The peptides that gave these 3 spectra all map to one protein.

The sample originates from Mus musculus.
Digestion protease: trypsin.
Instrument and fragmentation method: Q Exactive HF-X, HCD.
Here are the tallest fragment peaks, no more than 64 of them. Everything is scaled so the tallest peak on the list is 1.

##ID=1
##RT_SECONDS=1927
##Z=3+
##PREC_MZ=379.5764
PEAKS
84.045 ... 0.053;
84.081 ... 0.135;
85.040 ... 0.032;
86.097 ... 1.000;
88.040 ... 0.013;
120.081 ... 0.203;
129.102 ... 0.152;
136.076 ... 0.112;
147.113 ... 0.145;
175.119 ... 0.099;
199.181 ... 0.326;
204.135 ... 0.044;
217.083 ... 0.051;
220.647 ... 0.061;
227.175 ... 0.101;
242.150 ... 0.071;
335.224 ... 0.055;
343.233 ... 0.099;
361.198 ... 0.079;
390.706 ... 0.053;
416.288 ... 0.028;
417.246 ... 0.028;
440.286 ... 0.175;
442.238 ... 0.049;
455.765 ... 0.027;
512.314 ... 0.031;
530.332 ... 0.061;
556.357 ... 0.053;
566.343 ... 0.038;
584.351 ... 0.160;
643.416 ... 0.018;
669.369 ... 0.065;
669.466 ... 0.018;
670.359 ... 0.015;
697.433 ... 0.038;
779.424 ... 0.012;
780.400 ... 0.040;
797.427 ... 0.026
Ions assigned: 84.081 = K-NH3 immonium; 86.097 = L/I immonium; 129.102 = y1-H2O; 147.113 = y1; 199.181 = a2; 220.647 = y4^2; 227.175 = b2; 343.233 = y3; 440.286 = y4; 512.314 = y10^2; 556.357 = a6; 566.343 = b6-H2O; 584.351 = b6; 697.433 = b7
Possible identities:
* LIRGGSLPPVK | high

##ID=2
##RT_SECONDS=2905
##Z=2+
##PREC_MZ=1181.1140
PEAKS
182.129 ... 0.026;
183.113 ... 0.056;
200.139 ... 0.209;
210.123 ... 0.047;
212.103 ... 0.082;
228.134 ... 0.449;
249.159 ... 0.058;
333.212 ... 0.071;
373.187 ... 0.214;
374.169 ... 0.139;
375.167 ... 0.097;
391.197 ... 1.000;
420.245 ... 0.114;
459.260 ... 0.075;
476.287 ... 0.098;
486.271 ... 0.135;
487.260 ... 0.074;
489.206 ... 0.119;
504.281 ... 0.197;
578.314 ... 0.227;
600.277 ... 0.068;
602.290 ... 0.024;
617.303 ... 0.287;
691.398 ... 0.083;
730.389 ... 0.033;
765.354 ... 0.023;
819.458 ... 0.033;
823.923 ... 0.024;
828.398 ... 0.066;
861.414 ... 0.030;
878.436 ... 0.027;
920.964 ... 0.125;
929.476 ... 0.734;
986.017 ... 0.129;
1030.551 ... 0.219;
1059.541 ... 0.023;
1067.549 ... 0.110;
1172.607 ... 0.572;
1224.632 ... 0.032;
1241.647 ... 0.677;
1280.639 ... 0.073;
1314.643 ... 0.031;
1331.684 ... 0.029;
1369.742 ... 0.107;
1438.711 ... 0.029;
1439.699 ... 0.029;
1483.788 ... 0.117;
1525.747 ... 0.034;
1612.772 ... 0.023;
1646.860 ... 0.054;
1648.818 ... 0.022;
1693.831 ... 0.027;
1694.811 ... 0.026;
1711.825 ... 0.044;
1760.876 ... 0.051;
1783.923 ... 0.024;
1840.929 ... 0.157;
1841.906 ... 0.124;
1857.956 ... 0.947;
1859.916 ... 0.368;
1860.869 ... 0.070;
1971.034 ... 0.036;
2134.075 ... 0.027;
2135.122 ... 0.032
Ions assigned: 200.139 = a2; 210.123 = b2-H2O; 212.103 = internal-PN; 228.134 = b2; 333.212 = y3; 373.187 = b3-H2O; 374.169 = b3-NH3; 375.167 = internal-PNY; 391.197 = b3; 420.245 = y4; 476.287 = a4; 486.271 = b4-H2O; 487.260 = b4-NH3; 489.206 = internal-PNYN; 504.281 = b4; 578.314 = y6; 617.303 = internal-PNYNK; 691.398 = y7; 819.458 = y8; 823.923 = y15^2; 861.414 = b7-NH3; 878.436 = b7; 920.964 = y17-NH3^2; 929.476 = y17^2; 986.017 = y18^2; 1030.551 = y10; 1067.549 = y19^2; 1172.607 = parent-NH3^2; 1224.632 = y12-NH3; 1241.647 = y12; 1314.643 = b11-NH3; 1331.684 = b11; 1369.742 = y13; 1483.788 = y14; 1525.747 = b13-NH3; 1646.860 = y15; 1760.876 = y16; 1783.923 = b15; 1840.929 = y17-NH3; 1857.956 = y17; 1971.034 = y18; 2134.075 = y19
Possible identities:
* QVYIPNYNKPNPNQISASSVK | high

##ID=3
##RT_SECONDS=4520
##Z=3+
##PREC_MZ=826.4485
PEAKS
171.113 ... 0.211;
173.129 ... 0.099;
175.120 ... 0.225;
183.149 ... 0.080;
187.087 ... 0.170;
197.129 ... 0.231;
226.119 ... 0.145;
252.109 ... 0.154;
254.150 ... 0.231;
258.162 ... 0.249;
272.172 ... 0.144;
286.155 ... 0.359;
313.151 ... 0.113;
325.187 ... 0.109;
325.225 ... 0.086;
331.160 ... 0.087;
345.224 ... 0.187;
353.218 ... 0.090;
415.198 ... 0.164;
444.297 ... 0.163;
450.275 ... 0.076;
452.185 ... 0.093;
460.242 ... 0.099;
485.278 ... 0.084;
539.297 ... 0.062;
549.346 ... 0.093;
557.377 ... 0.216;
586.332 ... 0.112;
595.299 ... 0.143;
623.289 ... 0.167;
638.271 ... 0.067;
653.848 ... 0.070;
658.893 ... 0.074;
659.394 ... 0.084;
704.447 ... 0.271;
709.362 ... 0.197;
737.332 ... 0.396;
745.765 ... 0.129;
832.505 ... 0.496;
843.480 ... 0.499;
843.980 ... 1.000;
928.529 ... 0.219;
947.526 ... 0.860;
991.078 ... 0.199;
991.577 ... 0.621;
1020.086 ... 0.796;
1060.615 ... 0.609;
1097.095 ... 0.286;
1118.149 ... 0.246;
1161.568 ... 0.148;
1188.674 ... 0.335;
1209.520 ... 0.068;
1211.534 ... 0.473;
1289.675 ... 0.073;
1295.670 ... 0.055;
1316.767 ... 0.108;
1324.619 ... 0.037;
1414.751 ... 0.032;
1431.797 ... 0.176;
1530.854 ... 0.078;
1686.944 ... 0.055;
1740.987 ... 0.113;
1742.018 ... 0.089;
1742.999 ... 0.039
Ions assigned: 171.113 = internal-VA; 175.120 = y1; 252.109 = internal-HN; 258.162 = a2; 286.155 = b2; 325.187 = internal-NPL; 345.224 = y3; 415.198 = b3; 444.297 = y4; 452.185 = internal-EAHN; 557.377 = y5; 586.332 = y10-NH3^2; 595.299 = a5; 623.289 = b5; 658.893 = y11^2; 659.394 = y11^2 13C; 704.447 = y6; 709.362 = b12^2; 737.332 = b6; 832.505 = y7; 947.526 = y8; 1060.615 = y9; 1161.568 = b10; 1188.674 = y10; 1289.675 = b11; 1316.767 = y11; 1414.751 = y12-NH3; 1431.797 = y12; 1530.854 = y13; 1740.987 = y15
Possible identities:
* VWEAHNPLVDKQIDQFLVVAR | high

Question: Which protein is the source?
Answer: Metastasis-associated protein MTA1 (Mta1, Q8K4B0).

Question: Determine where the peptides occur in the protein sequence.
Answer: VWEAHNPLVDKQIDQFLVVAR (198-218), QVYIPNYNKPNPNQISASSVK (353-373), LIRGGSLPPVK (634-644).

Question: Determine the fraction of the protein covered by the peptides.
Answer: Together they cover 53 out of 715 residues (7%).